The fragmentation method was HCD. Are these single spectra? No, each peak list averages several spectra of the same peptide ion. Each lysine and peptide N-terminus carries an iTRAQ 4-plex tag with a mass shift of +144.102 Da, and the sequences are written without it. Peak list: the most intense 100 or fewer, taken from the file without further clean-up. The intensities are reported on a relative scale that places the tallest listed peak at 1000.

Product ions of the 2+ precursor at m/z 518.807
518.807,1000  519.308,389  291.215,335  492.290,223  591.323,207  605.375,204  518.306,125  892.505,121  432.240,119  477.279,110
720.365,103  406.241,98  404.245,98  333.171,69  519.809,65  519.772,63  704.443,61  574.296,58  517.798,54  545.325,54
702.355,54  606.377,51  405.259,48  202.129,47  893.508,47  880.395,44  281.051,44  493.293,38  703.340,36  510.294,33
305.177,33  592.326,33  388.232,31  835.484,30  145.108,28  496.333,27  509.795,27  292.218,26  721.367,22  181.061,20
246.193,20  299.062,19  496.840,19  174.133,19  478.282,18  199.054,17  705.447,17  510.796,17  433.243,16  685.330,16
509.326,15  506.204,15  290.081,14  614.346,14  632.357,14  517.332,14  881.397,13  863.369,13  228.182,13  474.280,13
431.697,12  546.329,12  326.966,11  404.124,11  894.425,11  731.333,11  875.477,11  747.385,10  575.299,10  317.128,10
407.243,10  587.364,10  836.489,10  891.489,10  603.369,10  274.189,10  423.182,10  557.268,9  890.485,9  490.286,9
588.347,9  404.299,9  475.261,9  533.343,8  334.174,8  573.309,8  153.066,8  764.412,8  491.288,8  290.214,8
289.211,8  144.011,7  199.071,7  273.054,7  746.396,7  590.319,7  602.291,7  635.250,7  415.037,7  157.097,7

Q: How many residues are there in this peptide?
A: 7 residues.

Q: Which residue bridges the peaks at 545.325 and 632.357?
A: The gap amounts to 87.032; the matching residue is serine (S) at residue mass 87.032.

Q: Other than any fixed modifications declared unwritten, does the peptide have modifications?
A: None.

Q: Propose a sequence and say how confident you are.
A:
1) GMVISNK [0.99]

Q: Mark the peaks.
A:
145.108  whole tag
174.133  a1
202.129  b1
274.189  y1-NH3
291.215  y1
292.218  y1 isotope
305.177  a2
333.171  b2
334.174  b2 isotope
388.232  y2-NH3
404.245  a3
405.259  y2
432.240  b3
433.243  b3 isotope
474.280  y3-H2O
475.261  y3-NH3
492.290  y3
493.293  y3 isotope
510.294  p-NH3++
510.796  p-NH3++ isotope
517.332  a4
518.807  p++
519.308  p++ isotope
519.809  p++ 2nd isotope
545.325  b4
546.329  b4 isotope
587.364  y4-H2O
588.347  y4-NH3
605.375  y4
606.377  y4 isotope
614.346  b5-H2O
632.357  b5
704.443  y5
705.447  y5 isotope
746.396  b6
835.484  y6
836.489  y6 isotope

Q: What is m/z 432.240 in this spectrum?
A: That's b3 at m/z 432.240, in other words the first 3 residues (GMV), charge 1+.